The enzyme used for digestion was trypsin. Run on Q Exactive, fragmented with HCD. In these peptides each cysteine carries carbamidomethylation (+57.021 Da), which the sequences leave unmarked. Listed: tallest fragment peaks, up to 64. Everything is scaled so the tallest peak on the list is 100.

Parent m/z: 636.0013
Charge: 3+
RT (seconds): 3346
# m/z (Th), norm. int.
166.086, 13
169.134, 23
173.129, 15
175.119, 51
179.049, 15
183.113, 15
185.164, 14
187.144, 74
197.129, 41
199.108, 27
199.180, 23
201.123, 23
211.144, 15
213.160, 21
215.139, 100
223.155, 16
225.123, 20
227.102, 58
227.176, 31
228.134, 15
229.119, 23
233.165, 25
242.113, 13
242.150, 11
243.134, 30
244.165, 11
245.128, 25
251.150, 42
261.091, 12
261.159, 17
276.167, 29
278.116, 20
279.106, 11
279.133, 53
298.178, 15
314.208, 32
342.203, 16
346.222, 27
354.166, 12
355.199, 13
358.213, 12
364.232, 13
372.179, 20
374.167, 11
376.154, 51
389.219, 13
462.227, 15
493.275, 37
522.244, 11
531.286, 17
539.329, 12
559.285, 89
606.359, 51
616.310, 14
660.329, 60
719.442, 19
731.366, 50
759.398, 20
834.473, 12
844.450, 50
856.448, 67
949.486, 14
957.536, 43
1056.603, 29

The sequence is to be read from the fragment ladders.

In neutral form, the 3+ precursor at m/z 636.0013 has a mass of 1904.982 Da.

From a start of water plus a proton (19.018), the y ions read from the C-terminal end:
y1 175.119: +156.101 = R
y2 276.167: +101.048 = T
y ion 462.227: +186.060 = tentatively W, or A + D, or E + G, order unknown
y ion 559.285: +97.058 = P
y ion 660.329: +101.044 = T
y ion 759.398: +99.069 = V
y ion 856.448: +97.050 = P
Subtract the last y ion from the whole peptide (MH+): 1049.54 = residues left unassigned

The b series goes from the N-terminus, and its starting value is a proton (1.007):
b2 251.150: +250.143 = tentatively H + L/I, order unknown
b3 364.232: +113.082 = L/I
b4 493.275: +129.043 = E
b5 606.359: +113.084 = L/I
b6 719.442: +113.083 = L/I
b7 834.473: +115.031 = D
b8 949.486: +115.013 = D

Given the precursor mass, the b ion at 949.486 and the y ion at 856.448 break bonds that are 101.06 apart: T

Result: <gap 250.143>LELLDDTPVTP<gap 186.060>TR, incomplete where a mass is shown. Read L as L or I.

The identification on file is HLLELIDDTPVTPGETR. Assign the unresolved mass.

250.143 = HL (calculated 250.143)
186.060 = GE (calculated 186.064)
Peptide mass: 1904.984 Da (calculated).

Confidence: 99%
Identified fragments: {"175.119": "y1", "276.167": "y2", "462.227": "y4", "559.285": "y5", "660.329": "y6", "759.398": "y7", "856.448": "y8", "251.150": "b2", "364.232": "b3", "493.275": "b4", "606.359": "b5", "719.442": "b6", "834.473": "b7", "949.486": "b8", "346.222": "b3-H2O", "223.155": "a2", "298.178": "int TPV", "342.203": "int LID", "355.199": "int VTPG"}